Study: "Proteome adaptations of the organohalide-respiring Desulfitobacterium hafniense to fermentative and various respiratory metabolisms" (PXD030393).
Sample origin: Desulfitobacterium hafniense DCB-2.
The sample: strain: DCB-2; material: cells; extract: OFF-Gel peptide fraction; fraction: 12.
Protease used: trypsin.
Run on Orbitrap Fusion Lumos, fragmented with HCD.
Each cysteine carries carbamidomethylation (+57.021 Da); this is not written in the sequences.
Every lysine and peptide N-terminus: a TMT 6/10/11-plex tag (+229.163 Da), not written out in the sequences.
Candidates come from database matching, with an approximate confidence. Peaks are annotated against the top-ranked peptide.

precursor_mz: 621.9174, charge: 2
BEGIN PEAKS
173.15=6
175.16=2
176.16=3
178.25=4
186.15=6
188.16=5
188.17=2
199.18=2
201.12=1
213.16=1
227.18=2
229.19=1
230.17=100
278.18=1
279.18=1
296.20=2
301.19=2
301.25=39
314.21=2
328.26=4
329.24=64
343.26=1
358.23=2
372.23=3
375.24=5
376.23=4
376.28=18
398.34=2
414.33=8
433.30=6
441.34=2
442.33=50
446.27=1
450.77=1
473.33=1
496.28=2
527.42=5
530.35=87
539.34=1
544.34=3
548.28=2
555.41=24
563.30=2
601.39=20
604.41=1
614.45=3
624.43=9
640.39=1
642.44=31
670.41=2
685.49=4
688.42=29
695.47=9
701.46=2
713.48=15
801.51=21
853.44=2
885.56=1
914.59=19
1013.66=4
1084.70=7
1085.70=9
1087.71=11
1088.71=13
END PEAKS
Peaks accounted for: y1 (376.28), y2 (433.30), y3 (530.35), y4 (601.39), y5 (688.42), y6 (801.51), y7 (914.59), b1 (329.24), b2 (442.33), b3 (555.41), b4 (642.44), b5 (713.48), y5-H2O (670.41), b4-H2O (624.43), b5-H2O (695.47), a1 (301.25), a2 (414.33), a3 (527.42), a4 (614.45), a5 (685.49), II-CO internal (199.18), IS internal (201.12), II internal (227.18), IIS-H2O internal (296.20), IIS internal (314.21), whole tag (230.17)
Ranking: {"VIISAPGK": "99%"}
Modifications: only the fixed ones; Formula: C52[13C]8H105N11[15N]2O14; Calculated monoisotopic mass: 1241.8113 Da; Precursor error: +7.2 ppm; Matched intensity: 82%; Protein match: Glyceraldehyde-3-phosphate dehydrogenase (Dhaf_2756, B8FWG9); Residues: 118-125; Protein's organism: Desulfitobacterium hafniense; Observed mass: 1241.820 Da